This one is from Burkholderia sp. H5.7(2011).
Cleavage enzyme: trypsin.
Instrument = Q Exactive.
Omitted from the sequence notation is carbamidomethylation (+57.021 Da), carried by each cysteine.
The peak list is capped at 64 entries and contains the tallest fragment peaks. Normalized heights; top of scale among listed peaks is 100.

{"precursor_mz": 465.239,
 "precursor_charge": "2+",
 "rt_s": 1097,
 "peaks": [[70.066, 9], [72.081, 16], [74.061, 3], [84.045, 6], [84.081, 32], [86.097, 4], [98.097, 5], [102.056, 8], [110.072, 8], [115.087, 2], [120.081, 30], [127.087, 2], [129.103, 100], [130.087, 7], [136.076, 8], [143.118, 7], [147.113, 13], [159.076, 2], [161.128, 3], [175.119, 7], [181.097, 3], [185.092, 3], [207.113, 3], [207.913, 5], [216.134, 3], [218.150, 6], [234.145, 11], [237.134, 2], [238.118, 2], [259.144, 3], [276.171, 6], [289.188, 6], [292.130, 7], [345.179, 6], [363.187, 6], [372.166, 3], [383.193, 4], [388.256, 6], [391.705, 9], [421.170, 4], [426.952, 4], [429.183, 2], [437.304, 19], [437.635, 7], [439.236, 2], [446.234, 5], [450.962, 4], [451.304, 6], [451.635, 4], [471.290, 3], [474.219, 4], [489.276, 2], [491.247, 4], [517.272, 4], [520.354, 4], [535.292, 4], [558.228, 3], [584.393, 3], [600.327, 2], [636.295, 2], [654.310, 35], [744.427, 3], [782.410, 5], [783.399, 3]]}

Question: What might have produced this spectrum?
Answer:
- FKYQESK (confidence 0.99)

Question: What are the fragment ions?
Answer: y1-H2O (129.10); y5 (654.31); imm K-NH3 (84.08); imm F (120.08); y1 (147.11); y2 (234.15); y6^2+ (391.71); imm Y (136.08); imm E (102.06); y1-NH3 (130.09); y3-H2O (345.18); y3 (363.19); b2 (276.17); imm E-H2O (84.05); y6 (782.41); y4-NH3 (474.22); int. YQE (421.17); y6-NH3^2+ (383.19); y4 (491.25); y2-H2O (216.13); b2-NH3 (259.14); y5-H2O (636.30); b3 (439.24)

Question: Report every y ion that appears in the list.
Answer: y1, y2, y3, y4, y5 and y6.